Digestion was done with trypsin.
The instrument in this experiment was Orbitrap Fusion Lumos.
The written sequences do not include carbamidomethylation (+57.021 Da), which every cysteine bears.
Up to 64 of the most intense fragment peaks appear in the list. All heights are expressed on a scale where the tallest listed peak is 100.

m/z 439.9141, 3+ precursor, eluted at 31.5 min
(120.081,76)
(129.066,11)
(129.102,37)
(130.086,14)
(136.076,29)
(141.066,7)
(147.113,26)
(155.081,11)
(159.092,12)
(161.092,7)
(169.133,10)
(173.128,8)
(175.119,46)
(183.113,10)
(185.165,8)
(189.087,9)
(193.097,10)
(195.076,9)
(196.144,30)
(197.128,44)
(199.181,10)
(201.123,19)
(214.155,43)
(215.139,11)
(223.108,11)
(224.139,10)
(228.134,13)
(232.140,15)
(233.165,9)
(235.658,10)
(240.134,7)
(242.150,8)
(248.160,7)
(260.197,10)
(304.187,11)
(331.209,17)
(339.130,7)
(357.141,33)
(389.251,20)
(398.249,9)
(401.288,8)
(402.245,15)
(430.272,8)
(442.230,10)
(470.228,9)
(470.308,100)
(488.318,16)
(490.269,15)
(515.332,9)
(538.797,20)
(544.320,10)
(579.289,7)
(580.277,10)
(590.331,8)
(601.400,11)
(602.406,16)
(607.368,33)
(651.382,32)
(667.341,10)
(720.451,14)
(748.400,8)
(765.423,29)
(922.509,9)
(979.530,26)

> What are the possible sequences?
QLPGSN(deam)IHPVVR (very likely)

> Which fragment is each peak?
{"y1 +R": 175.12, "y4 +PVV": 470.31, "y4^2": 235.66, "y5 +H": 607.37, "y5^2": 304.19, "y6 +I": 720.45, "y8 +SN(deam)": 922.51, "y9 +G": 979.53, "y9^2": 490.27, "y10^2 +P": 538.80, "b2 +QL": 242.15, "b2-H2O": 224.14, "b6-H2O": 580.28, "a2": 214.16, "int(PGSN(deam))": 357.14, "int(PGSN(deam)I)": 470.23}

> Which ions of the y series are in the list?
y1, y4, y5, y6, y8, y9 and y10.

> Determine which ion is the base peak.
The annotation at m/z 470.308 is y4, which stands for the last 4 residues (PVVR), charge 1+.

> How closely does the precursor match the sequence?
The calculated value is m/z 439.9140, and the resulting error is +0.3 ppm.